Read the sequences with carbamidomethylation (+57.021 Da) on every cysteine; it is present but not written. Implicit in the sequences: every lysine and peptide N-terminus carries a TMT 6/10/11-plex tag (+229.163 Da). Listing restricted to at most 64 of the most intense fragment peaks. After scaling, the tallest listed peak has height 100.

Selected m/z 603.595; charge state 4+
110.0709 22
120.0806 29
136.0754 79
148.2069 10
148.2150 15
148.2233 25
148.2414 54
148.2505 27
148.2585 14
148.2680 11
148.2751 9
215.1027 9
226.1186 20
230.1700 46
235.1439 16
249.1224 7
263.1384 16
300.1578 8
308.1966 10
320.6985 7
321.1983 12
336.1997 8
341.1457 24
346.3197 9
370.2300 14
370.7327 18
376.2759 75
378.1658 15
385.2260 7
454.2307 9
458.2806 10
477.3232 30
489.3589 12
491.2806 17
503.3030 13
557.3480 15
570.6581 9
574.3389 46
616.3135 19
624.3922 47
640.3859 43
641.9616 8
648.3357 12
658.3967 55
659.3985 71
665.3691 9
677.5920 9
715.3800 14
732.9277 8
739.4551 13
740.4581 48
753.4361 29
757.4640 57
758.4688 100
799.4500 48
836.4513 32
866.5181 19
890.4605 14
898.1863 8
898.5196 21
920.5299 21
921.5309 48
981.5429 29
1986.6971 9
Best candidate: TTAAPAGVPPLPQDLEFTK
Certainty: 99%
Modified residues: only the fixed ones; Elemental formula: C105[13C]8H181N23[15N]2O32; Theoretical neutral mass: 2410.3514 Da; Matched intensity: 34%; Bond coverage: 10 of 18; Protein: Ubiquinol-cytochrome c reductase core protein 2 (UQCRC2, A0ABI7YQ76); Protein positions: 24-42; Organism: Felis catus; Observed mass: 2410.351 Da
Ion assignments:
376.28  y1
799.45  b7
624.39  y3
230.17  cleaved tag
574.34  b4
477.32  y2
120.08  imm(F)
981.54  y6
753.44  y4
341.15  PQD internal
898.52  b8
226.12  PAG internal
866.52  y5
491.28  y6++
378.17  EFT internal
503.30  b3
648.34  PPLPQD internal
308.20  PPL internal
454.23  LPQD internal

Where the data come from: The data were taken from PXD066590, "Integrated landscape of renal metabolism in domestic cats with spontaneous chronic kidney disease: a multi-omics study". Sample origin: Felis catus. Experimental condition: material: kidney medulla. Digestion of the proteins employed trypsin. The instrument in this experiment was Orbitrap Fusion Lumos.